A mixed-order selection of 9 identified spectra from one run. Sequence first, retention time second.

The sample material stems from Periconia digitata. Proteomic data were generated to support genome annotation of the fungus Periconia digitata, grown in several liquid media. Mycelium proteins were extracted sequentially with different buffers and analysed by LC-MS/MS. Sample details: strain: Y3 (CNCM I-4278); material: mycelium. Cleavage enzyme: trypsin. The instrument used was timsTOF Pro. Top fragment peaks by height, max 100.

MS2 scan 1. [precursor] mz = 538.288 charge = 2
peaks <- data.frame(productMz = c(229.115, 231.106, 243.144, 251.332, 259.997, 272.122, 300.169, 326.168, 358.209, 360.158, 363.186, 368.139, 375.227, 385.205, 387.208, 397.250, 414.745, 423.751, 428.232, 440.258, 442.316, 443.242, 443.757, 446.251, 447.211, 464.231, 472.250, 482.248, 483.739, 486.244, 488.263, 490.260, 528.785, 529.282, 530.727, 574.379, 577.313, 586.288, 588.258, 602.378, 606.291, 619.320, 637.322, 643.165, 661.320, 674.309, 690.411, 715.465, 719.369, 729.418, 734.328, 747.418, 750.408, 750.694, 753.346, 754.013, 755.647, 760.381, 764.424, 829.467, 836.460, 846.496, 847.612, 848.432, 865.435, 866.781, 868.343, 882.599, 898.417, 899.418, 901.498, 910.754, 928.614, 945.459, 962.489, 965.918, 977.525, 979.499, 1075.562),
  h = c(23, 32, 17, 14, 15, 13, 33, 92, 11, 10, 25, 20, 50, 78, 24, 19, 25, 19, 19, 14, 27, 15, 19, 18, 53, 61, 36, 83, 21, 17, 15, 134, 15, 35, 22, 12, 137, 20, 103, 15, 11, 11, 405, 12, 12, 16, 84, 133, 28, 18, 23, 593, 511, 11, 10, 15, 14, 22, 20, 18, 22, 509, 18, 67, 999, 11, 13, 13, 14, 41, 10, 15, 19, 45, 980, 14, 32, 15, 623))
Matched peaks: internal-DL (229.115), b3 (326.168), y3-NH3 (358.209), y3 (375.227), y4-H2O (472.250), y4 (490.260), parent-H2O++ (529.282), internal-PDLFD (588.258), y5-H2O (619.320), y5 (637.322), y6 (750.408), y7 (865.435), y8-NH3 (945.459), y8 (962.489)
ID: LPDLFDTVR
ID confidence: very strong
Retention time: 34.3 min

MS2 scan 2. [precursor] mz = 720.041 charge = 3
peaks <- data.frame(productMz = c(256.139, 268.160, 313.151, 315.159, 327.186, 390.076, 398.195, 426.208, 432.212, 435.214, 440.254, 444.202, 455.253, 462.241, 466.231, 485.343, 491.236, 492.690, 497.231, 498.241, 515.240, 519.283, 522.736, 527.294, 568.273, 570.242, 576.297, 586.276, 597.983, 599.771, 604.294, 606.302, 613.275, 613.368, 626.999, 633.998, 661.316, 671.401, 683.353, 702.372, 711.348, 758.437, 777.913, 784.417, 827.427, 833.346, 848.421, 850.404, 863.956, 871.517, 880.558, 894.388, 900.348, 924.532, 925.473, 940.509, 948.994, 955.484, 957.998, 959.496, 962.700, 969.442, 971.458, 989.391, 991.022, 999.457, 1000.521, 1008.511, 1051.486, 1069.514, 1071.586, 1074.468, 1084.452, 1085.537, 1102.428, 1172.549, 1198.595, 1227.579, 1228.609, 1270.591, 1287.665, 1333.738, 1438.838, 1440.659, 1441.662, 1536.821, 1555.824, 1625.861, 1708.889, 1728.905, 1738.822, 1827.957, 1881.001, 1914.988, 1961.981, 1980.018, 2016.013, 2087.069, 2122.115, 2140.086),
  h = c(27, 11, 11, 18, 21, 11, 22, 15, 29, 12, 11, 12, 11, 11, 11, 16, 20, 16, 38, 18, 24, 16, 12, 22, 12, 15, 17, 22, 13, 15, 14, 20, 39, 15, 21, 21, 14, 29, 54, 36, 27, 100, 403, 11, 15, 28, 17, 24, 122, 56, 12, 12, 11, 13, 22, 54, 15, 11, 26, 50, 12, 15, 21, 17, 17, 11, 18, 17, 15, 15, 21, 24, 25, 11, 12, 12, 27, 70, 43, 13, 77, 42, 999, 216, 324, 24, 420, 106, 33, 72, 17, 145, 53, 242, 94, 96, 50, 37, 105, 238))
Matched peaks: b4-H2O (313.151), b5 (432.212), y4 (485.343), b6-H2O (515.240), y10-H2O++ (527.294), a7 (576.297), b7-H2O (586.276), b7 (604.294), internal-PGLSEE (613.275), y6 (671.401), y7 (758.437), y15++ (777.913), y17++ (863.956), y8 (871.517), y9-H2O (924.532), y19-H2O++ (948.994), y19++ (957.998), y20++ (1008.511), b12-H2O (1069.514), y10 (1071.586), y12 (1287.665), y15-H2O (1536.821), y16 (1625.861), y17-H2O (1708.889), y18 (1827.957), y19 (1914.988), y20 (2016.013), y21 (2087.069)
ID: AATSTTAPGLSEEALSDAKPLK
ID confidence: very strong
Retention time: 25.7 min

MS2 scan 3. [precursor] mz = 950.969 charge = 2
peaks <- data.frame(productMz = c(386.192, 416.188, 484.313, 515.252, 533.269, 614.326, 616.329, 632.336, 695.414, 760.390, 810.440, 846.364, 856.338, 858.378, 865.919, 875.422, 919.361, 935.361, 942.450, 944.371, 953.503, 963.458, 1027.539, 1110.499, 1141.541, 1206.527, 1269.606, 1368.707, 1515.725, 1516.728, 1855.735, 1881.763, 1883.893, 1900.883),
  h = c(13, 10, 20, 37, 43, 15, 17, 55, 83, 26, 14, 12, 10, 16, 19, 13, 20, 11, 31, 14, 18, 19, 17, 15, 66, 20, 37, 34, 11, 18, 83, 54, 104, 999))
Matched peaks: b5-H2O (515.252), b5 (533.269), b6-H2O (614.326), b6 (632.336), y6 (695.414), b7 (760.390), y7 (810.440), y15++ (865.919), b8 (875.422), parent-NH3++ (942.450), y10 (1141.541), b11 (1206.527), y11 (1269.606), y13 (1515.725), y13 13C (1516.728)
ID: AVNTFVQDSEDPNPLVR
ID confidence: very strong
Retention time: 29.8 min

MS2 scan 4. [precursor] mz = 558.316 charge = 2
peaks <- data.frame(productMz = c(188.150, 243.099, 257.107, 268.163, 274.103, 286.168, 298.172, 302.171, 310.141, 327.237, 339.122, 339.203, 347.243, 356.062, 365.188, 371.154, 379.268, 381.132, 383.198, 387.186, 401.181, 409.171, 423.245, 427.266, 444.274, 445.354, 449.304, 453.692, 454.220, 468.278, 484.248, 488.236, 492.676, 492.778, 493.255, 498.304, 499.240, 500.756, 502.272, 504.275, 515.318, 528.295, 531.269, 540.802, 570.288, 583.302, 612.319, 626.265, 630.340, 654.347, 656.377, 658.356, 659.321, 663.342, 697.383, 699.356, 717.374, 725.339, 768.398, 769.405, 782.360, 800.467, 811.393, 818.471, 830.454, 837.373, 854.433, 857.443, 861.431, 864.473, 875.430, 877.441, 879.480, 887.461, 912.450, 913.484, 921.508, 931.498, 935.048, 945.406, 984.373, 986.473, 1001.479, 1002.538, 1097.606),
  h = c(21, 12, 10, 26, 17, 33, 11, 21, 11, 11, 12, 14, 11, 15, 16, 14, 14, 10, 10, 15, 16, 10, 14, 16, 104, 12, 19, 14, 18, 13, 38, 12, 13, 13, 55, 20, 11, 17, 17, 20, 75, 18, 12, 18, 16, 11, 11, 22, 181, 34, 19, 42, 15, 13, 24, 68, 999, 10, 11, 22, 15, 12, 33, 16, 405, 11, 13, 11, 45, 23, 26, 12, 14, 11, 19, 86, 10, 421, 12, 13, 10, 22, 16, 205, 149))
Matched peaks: b3-H2O (268.163), internal-SDA (274.103), b3 (286.168), internal-PLS (298.172), internal-TIS (302.171), internal-SDAP (371.154), internal-ISDA (387.186), y4 (444.274), b5-H2O (468.278), y10-H2O++ (492.778), y10-NH3++ (493.255), y5 (515.318), b6-H2O (583.302), y6-H2O (612.319), y6 (630.340), b7-H2O (654.347), y7-H2O (699.356), y7 (717.374), b8 (769.405), y8 (830.454), b9-H2O (864.473), y9-H2O (913.484), y9 (931.498), y10 (1002.538)
ID: LATISDAPLSK
ID confidence: very strong
Retention time: 21.3 min

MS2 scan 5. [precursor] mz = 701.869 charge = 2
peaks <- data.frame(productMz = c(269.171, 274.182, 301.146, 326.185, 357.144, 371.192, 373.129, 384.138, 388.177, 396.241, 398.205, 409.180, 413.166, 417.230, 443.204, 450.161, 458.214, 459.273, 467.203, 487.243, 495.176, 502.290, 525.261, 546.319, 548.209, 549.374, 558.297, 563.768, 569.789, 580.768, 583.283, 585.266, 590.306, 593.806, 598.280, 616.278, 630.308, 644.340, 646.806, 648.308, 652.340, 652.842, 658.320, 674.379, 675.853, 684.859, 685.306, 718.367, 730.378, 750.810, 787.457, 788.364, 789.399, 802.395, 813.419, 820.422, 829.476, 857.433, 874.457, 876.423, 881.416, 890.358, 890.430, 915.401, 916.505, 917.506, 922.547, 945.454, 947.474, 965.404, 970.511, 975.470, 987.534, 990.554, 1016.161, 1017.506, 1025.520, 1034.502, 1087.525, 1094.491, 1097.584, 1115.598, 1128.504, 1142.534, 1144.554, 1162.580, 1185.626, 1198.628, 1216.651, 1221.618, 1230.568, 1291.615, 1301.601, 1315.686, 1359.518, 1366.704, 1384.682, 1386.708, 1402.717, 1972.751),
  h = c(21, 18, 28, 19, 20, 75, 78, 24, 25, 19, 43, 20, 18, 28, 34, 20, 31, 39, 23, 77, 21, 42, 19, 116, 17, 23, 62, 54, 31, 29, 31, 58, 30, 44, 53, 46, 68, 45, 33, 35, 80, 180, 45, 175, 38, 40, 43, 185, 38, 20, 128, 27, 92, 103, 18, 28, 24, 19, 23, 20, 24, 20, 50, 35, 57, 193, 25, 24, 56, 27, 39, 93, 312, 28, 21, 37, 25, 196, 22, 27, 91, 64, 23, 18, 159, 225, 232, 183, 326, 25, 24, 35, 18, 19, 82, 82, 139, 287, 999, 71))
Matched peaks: internal-TQA (301.146), internal-ELQ (371.192), internal-STQA (388.177), b4-H2O (398.205), b5 (487.243), y5 (546.319), y10++ (558.297), b6-H2O (598.280), b6 (616.278), y12++ (652.340), y6 (674.379), y7 (787.457), b8 (857.433), y8 (916.505), y9-NH3 (970.511), y9 (987.534), y10-H2O (1097.584), y10 (1115.598), b11 (1185.626), y11-H2O (1198.628), y11 (1216.651)
ID: VSTQAELQSQIAK
ID confidence: very strong
Retention time: 17.2 min

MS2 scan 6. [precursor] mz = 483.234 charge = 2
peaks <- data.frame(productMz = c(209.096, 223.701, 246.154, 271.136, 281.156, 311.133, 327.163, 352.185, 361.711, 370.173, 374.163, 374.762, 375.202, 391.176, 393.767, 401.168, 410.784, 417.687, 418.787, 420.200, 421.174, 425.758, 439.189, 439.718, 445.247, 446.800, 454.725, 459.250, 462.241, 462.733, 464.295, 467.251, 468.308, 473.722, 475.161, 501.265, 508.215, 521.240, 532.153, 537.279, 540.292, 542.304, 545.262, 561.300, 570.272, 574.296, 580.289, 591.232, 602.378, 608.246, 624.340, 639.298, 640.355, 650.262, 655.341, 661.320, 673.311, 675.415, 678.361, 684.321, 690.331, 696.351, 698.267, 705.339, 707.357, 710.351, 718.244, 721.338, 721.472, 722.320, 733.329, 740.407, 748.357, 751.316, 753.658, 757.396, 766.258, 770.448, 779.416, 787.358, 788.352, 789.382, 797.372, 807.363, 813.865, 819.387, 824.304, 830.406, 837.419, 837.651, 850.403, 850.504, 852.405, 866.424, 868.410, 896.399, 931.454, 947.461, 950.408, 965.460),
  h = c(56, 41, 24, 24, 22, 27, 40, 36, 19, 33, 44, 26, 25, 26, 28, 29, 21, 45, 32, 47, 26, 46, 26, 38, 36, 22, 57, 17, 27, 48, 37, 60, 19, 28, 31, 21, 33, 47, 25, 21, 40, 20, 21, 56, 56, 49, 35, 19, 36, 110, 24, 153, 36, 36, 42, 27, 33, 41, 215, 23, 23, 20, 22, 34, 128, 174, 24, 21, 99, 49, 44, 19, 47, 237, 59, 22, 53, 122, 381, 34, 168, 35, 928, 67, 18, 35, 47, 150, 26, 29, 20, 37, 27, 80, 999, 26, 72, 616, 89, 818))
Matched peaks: y2 (246.154), b4 (327.163), y5 (639.298), y7 (797.372), y8-H2O (850.403), y8 (868.410), parent (965.460)
ID: PASAYTEAR
ID confidence: very strong
Retention time: 4.1 min

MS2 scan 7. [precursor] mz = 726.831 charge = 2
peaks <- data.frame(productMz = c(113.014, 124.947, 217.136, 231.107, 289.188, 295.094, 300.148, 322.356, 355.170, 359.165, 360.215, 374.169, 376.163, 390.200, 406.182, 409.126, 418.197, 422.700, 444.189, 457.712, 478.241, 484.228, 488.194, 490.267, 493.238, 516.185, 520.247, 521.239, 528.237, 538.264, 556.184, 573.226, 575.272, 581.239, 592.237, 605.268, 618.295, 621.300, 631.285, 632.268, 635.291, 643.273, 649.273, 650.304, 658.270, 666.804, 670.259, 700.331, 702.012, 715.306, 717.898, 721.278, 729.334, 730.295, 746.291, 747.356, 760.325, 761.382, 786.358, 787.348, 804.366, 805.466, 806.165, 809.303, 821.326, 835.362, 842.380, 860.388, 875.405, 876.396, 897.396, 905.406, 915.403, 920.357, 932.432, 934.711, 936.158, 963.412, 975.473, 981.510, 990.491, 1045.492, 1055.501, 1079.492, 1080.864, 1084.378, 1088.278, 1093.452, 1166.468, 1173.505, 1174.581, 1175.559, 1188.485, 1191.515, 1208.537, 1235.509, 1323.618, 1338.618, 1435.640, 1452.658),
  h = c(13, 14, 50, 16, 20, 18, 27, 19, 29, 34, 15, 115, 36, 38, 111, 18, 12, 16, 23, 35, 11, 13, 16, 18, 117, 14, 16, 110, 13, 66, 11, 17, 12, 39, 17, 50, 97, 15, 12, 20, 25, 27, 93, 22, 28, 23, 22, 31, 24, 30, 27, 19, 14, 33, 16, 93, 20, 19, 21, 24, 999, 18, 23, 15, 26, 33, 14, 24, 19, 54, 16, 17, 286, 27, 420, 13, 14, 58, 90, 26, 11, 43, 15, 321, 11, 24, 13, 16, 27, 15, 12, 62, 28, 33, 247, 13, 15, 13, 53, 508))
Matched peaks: a2 (217.136), y3 (289.188), b3 (374.169), internal-LEF (390.200), y9-H2O++ (457.712), b4 (521.239), b5-H2O (631.285), b5-NH3 (632.268), y7-H2O (729.334), y7 (747.356), y8-H2O (786.358), y8-NH3 (787.348), y8 (804.366), b7 (835.362), y9-NH3 (915.403), y9 (932.432), y10 (1079.492), b9 (1093.452), y11-NH3 (1191.515), y11 (1208.537), b11 (1235.509), parent (1452.658)
ID: MLEFQGEEEAAAK
ID confidence: very strong
Retention time: 22.7 min

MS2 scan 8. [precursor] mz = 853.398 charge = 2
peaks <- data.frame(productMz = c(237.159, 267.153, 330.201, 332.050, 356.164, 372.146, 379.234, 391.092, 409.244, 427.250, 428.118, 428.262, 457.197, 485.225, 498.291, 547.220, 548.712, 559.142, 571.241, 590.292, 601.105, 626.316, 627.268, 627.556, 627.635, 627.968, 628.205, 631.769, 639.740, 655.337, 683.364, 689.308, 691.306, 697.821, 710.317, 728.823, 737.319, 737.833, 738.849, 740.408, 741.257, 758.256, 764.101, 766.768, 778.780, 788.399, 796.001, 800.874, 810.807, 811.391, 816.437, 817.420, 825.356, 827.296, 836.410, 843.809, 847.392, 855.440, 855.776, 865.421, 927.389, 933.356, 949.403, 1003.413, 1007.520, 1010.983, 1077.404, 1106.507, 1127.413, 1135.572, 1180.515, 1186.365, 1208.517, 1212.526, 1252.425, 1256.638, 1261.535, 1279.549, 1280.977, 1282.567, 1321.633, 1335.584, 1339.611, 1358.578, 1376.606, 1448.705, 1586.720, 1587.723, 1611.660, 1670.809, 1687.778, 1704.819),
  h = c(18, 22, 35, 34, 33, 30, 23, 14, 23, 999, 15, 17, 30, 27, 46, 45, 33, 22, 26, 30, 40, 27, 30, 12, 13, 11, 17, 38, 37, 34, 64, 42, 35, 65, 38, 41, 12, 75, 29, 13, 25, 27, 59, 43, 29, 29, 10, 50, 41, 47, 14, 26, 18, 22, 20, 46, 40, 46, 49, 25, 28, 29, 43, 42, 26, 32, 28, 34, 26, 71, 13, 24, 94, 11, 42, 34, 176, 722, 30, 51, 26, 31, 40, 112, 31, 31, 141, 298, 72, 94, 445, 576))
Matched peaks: y3 (330.201), internal-IAPP (379.234), y4-H2O (409.244), y4 (427.250), b4 (457.197), y5 (498.291), b5 (571.241), b11-NH3++ (631.769), b13-NH3++ (728.823), y7 (740.408), b9-H2O (1077.404), y10 (1135.572), a10 (1180.515), b10 (1208.517), b11-H2O (1261.535), b11 (1279.549), b12-H2O (1358.578), b12 (1376.606), y13 (1448.705), b14 (1586.720)
ID: EQQANEEHEIAPPLT
ID confidence: very strong
Retention time: 23.1 min

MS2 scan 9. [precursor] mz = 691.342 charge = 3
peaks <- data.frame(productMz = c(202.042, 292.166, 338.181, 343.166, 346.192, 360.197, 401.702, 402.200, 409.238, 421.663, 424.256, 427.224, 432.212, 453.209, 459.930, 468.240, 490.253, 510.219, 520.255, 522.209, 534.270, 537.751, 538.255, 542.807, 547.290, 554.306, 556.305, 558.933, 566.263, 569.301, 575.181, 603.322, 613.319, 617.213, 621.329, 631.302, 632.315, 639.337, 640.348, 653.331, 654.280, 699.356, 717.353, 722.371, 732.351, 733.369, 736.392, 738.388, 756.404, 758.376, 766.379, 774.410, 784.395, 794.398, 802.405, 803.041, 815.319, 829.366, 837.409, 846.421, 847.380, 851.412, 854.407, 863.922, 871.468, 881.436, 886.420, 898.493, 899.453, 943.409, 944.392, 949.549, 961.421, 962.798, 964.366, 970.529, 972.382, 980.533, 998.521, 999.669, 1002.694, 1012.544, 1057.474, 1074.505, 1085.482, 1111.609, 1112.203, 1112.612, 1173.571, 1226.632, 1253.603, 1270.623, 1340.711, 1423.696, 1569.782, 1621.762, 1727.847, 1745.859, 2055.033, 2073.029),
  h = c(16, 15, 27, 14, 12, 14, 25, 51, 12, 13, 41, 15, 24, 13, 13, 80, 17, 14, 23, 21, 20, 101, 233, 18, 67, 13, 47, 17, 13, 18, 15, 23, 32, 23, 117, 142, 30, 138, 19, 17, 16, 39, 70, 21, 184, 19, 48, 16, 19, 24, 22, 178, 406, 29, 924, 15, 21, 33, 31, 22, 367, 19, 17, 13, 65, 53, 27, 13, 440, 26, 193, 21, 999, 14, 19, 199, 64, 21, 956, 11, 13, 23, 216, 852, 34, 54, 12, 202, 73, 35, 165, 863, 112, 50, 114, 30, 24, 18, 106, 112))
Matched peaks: y2-H2O (292.166), b3 (338.181), b7++ (401.702), internal-PVLN (424.256), y4 (468.240), y9++ (537.751), b10++ (556.305), b11++ (613.319), b6-H2O (621.329), y5 (631.302), b6 (639.337), y12++ (717.353), y6 (732.351), a7 (774.410), b7-H2O (784.395), b14-NH3++ (794.398), b7 (802.405), y7-H2O (829.366), b15-H2O++ (837.409), b15++ (846.421), y7 (847.380), b8-H2O (881.436), b8 (899.453), y8-H2O (943.409), y8-NH3 (944.392), y8 (961.421), a9 (970.529), b9 (998.521), y9-NH3 (1057.474), y9 (1074.505), b10 (1111.609), y10 (1173.571), y11-NH3 (1253.603), y11 (1270.623), b13-H2O (1423.696), y14 (1621.762), b16-NH3 (1745.859)
ID: LSHLSTYPVLNDTYSAYK
ID confidence: very strong
Retention time: 28.0 min